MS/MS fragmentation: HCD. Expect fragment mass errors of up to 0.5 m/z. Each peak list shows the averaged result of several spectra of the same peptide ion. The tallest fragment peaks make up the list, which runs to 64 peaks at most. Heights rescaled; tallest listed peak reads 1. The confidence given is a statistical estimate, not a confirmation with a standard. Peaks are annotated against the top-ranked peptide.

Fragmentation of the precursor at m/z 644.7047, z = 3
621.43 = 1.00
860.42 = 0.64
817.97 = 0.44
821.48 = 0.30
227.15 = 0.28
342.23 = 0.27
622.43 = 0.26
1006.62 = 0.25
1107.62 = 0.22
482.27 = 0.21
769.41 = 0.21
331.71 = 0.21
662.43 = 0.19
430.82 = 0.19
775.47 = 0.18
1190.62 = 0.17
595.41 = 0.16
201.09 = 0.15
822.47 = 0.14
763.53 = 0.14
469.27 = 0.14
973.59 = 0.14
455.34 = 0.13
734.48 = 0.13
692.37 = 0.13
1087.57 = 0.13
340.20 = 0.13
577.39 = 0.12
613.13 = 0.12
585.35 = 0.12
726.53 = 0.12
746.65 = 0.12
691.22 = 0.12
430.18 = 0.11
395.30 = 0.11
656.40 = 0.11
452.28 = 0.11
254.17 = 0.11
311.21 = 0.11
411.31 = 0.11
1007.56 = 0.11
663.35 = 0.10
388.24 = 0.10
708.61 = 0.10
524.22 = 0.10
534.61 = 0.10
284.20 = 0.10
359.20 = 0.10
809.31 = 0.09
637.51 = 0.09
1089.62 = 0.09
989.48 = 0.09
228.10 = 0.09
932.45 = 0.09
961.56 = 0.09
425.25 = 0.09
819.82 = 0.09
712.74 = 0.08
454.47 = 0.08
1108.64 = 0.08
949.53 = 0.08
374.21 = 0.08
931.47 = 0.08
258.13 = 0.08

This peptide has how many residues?
18 residues.

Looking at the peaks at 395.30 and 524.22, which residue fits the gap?
Taking the difference yields 128.92, in agreement with glutamate (E), residue mass 129.04.

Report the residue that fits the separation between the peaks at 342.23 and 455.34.
The residue mass of leucine or isoleucine (L/I) is 113.08, which matches the gap of 113.11.

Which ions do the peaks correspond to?
y3 +L(+6)EK: 395.30
y4 +E: 524.22
y5 +P: 621.43
y5^2+: 311.21
y6 +I: 734.48
y7 +S: 821.48
y7^2+: 411.31
y8 +Q: 949.53
y9 +G: 1006.62
y10 +T: 1107.62
b2 +LL: 227.15
b3 +D: 342.23
b4 +I: 455.34
b7 +LSA: 726.53
b13^2+: 656.40
b15^2+ +PE: 769.41
y5 isotope: 622.43
y7 isotope: 822.47
y9 isotope: 1007.56
y10 isotope: 1108.64

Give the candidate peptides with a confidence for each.
LLDILSAVTGQSIPEL(+6)EK (99%)

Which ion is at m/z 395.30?
m/z 395.30 is y3: the last 3 residues (LEK), charge 1+.

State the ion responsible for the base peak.
At m/z 621.43 the ion is y5, which denotes the last 5 residues (PELEK), charge 1+.

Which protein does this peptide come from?
Tryptophan--tRNA ligase (trpS, P00954), residues 246 to 263.

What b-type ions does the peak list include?
b2, b3, b4, b7, b13 and b15.